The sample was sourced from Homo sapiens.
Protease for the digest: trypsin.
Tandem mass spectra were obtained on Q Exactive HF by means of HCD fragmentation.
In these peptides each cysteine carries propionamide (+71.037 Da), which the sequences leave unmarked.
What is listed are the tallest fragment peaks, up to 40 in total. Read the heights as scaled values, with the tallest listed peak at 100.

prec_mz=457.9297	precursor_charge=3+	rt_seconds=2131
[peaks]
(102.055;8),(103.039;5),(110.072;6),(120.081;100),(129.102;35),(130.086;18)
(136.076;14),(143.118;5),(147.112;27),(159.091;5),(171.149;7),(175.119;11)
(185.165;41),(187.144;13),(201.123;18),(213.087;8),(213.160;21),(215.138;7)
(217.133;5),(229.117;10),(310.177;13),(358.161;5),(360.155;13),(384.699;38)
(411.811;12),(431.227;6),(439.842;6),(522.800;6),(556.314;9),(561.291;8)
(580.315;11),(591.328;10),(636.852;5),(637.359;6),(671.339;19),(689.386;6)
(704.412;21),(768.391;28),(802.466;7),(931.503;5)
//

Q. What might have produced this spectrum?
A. VLDLELKGDIEK (prob. 99%)

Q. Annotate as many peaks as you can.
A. 102.055 immonium E, 129.102 y1-H2O, 130.086 y1-NH3, 147.112 y1, 185.165 a2, 213.160 b2, 310.177 b3-H2O, 358.161 internal DLE, 522.800 y9(2+), 561.291 y5, 580.315 y10(2+), 636.852 y11(2+), 637.359 y11(2+) 13C, 689.386 y6, 802.466 y7, 931.503 y8

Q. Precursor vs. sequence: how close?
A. Expected m/z 457.9292; deviation +1.1 ppm.